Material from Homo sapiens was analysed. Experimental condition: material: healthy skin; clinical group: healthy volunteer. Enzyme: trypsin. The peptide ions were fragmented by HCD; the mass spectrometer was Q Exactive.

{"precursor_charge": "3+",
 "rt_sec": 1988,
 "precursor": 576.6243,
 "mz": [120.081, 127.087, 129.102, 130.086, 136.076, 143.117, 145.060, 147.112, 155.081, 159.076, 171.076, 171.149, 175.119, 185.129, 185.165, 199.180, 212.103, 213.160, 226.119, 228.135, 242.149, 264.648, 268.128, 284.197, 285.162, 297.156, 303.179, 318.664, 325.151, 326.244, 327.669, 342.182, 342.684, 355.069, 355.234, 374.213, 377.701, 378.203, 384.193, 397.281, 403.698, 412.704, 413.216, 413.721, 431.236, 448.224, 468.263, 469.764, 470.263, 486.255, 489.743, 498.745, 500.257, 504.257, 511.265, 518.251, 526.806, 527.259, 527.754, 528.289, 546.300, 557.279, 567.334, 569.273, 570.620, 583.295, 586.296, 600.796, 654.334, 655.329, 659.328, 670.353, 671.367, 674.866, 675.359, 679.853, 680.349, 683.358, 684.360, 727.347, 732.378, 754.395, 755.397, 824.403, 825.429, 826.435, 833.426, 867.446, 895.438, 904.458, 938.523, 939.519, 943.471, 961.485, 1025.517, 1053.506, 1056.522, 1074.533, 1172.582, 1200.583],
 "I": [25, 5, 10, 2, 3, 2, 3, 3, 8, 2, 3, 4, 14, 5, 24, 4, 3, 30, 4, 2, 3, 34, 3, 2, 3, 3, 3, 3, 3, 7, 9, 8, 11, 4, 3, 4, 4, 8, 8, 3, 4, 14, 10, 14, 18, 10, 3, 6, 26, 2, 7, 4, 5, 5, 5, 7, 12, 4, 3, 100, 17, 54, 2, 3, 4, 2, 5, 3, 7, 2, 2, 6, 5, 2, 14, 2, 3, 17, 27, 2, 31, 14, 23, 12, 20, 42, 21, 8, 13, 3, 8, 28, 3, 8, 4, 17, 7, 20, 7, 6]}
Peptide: GARGSAGPP[Oxidation]GATGFPGAAGR
Confidence in the match: probable
Modified residues: oxidation on P9 | Calculated monoisotopic mass: 1726.8499 Da | Error: +0.7 ppm | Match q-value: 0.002 | Protein: Collagen alpha-1(I) chain (COL1A1, P02452) | Position in protein: 863-882 | Taxon: Homo sapiens | Neutral mass: 1726.851 Da | Residues the ladder does not order: G1-A6, A18-G19
Fragment annotation: 528.289 [y6+], 557.279 [b7+], 264.648 [y6++], 732.378 [y8+], 120.081 [imm. F], 833.426 [y9+], 1074.533 [y12+], 431.236 [y5+], 1053.506 [b13+], 412.704 [b10++], 175.119 [y1+], 675.359 [y7+], 895.438 [b11+], 824.403 [b10+], 448.224 [b11++], 327.669 [b8++], 961.485 [y11+], 384.193 [b9++], 155.081 [internal-GP], 867.446 [a11+], 1056.522 [y12-H2O+], 1172.582 [a14+], 518.251 [b13-H2O++], 654.334 [b8+], 489.743 [b12-H2O++], 1200.583 [b14+], 500.257 [b6+], 127.087 [internal-GP-CO], 511.265 [y6-NH3+], 586.296 [y13++], 498.745 [b12++], 374.213 [y4+], 226.119 [internal-AGP], 527.259 [b13++], 403.698 [b10-H2O++], 1025.517 [a13+], 570.620 [precursor-H2O+++], 171.076 [internal-P[Oxidation]G], 318.664 [b8-H2O++], 303.179 [y3+], 904.458 [y10+], 943.471 [y11-H2O+], 325.151 [internal-GPP[Oxidation]G], 600.796 [b14++], 297.156 [internal-PGAA], 268.128 [internal-GPP[Oxidation]], 145.060 [internal-GS], 159.076 [internal-SA]